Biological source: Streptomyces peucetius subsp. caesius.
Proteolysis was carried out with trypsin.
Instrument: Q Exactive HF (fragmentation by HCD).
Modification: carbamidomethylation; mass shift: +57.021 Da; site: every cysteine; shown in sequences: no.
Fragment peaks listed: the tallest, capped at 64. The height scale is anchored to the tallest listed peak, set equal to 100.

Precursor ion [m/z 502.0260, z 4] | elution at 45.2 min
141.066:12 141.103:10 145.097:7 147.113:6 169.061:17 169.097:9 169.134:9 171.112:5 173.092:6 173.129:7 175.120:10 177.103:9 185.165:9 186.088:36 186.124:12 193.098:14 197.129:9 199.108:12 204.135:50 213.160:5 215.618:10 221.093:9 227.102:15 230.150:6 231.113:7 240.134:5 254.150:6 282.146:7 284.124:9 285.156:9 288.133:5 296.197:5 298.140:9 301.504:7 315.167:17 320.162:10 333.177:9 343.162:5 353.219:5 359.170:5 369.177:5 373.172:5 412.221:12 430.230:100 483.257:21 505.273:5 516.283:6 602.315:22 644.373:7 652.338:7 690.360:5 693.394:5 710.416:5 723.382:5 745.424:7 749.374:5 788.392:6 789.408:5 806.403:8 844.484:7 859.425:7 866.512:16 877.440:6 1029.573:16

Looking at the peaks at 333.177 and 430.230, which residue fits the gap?
A gap of 97.053 fits proline (P), residue mass 97.053.

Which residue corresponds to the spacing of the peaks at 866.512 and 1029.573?
A residue mass of 163.063, that of tyrosine (Y), matches the observed gap of 163.061.

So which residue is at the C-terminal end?
It is lysine (K).

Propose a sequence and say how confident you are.
ANVTKPVVGYVAGFTAPEGK
How sure: very strong

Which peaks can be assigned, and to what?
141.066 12 unknown
141.103 10 int. AP-CO
145.097 7 int. TA-CO
147.113 6 y1
169.061 17 b2-NH3
169.097 9 int. AP
169.134 9 int. PV-CO
171.112 5 int. VA
173.092 6 int. TA
173.129 7 unknown
175.120 10 unknown
177.103 9 unknown
185.165 9 unknown
186.088 36 b2
186.124 12 y2-H2O
193.098 14 int. GY-CO
197.129 9 int. PV
199.108 12 int. PE-CO
204.135 50 y2
213.160 5 unknown
215.618 10 y4 2+
221.093 9 int. GY
227.102 15 int. PE
230.150 6 int. TK
231.113 7 unknown
240.134 5 unknown
254.150 6 unknown
282.146 7 unknown
284.124 9 int. PEG
285.156 9 b3
288.133 5 unknown
296.197 5 int. PVV
298.140 9 int. APE
301.504 7 unknown
315.167 17 y3-H2O
320.162 10 int. VGY
333.177 9 y3
343.162 5 unknown
353.219 5 int. PVVG
359.170 5 unknown
369.177 5 b4-NH3
373.172 5 unknown
412.221 12 y4-H2O
430.230 100 y4
483.257 21 y5-H2O
505.273 5 unknown
516.283 6 int. PVVGY
602.315 22 y6
644.373 7 unknown
652.338 7 unknown
690.360 5 unknown
693.394 5 b7-NH3
710.416 5 b7
723.382 5 unknown
745.424 7 unknown
749.374 5 unknown
788.392 6 y8-H2O
789.408 5 unknown
806.403 8 y8
844.484 7 unknown
859.425 7 y9-H2O
866.512 16 b9
877.440 6 y9
1029.573 16 b10

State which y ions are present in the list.
y1, y2, y3, y4, y6, y8 and y9.

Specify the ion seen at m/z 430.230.
m/z 430.230 is labelled y4, which refers to the last 4 residues (PEGK), charge 1+.

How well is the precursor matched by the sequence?
theoretical_mz=502.0243; error=+3.4 ppm.

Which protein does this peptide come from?
Succinate--CoA ligase [ADP-forming] subunit alpha (sucD, A0ABY6IDA1), residues 228 to 247.